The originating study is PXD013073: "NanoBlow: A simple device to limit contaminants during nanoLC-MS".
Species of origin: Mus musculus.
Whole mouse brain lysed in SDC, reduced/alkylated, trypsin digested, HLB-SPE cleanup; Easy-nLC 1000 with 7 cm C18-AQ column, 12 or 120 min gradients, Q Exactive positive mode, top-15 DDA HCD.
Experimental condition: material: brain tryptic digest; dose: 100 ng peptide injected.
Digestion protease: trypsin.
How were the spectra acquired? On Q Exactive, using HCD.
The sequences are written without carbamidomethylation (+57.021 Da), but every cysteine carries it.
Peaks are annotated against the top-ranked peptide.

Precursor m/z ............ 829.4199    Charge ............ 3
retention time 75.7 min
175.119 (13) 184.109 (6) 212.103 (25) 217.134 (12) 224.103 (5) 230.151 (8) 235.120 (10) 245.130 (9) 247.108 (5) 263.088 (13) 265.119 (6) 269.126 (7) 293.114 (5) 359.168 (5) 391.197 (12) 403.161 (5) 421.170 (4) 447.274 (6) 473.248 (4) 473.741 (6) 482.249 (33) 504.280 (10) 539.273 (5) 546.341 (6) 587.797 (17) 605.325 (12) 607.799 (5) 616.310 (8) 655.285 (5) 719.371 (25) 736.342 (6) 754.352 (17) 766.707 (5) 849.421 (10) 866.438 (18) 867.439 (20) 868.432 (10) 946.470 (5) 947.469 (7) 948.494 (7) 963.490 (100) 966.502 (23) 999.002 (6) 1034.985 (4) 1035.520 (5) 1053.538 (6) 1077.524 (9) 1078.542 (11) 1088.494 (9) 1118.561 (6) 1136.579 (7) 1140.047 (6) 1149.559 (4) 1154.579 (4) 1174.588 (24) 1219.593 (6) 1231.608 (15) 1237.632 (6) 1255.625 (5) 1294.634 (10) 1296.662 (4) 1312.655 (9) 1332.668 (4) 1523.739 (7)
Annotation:
| m/z | ion |
|---|---|
| 175.119 | y1 +R |
| 391.197 | y3 +TD |
| 504.280 | y4 +L |
| 605.325 | y5 +T |
| 719.371 | y6 +N |
| 866.438 | y7 +F |
| 963.490 | y8 +P |
| 482.249 | y8++ |
| 1077.524 | y9 +N |
| 539.273 | y9++ |
| 1174.588 | y10 +P |
| 587.797 | y10++ |
| 1231.608 | y11 +G |
| 616.310 | y11++ |
| 1332.668 | y12 +T |
| 293.114 | b2 +EY |
| 421.170 | b3 +Q |
| 655.285 | b5 +PH |
| 754.352 | b6 +V |
| 867.439 | b7 +I |
| 966.502 | b8 +V |
| 1053.538 | b9 +S |
| 1154.579 | b10 +T |
| 1255.625 | b11 +T |
| 1312.655 | b12 +G |
| 1523.739 | b14 +PN |
| 946.470 | y8-NH3 |
| 473.248 | y8-H2O++ |
| 473.741 | y8-NH3++ |
| 607.799 | y11-NH3++ |
| 403.161 | b3-H2O |
| 736.342 | b6-H2O |
| 849.421 | b7-H2O |
| 948.494 | b8-H2O |
| 1035.520 | b9-H2O |
| 1136.579 | b10-H2O |
| 1237.632 | b11-H2O |
| 1294.634 | b12-H2O |
| 265.119 | a2 |
| 184.109 | int. PN-CO |
| 212.103 | int. PN |
| 217.134 | int. PF-CO |
| 235.120 | int. PH |
| 245.130 | int. PF |
| 269.126 | int. GPN |
| 447.274 | int. PHVI |
| 546.341 | int. PHVIV |
Matches:
1. EYQPHVIVSTTGPNPFNTLTDR - near certain
Mods: none
Chemical formula: C110H168N30O36
Calculated monoisotopic mass: 2485.2238 Da
Mass error: +5.7 ppm
Explained intensity: 84%
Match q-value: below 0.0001
Protein match: Alpha-adducin (Add1, Q9QYC0)
Protein's organism: Mus musculus
Order not shown by the fragments: E1-Y2, P4-H5, T20-D21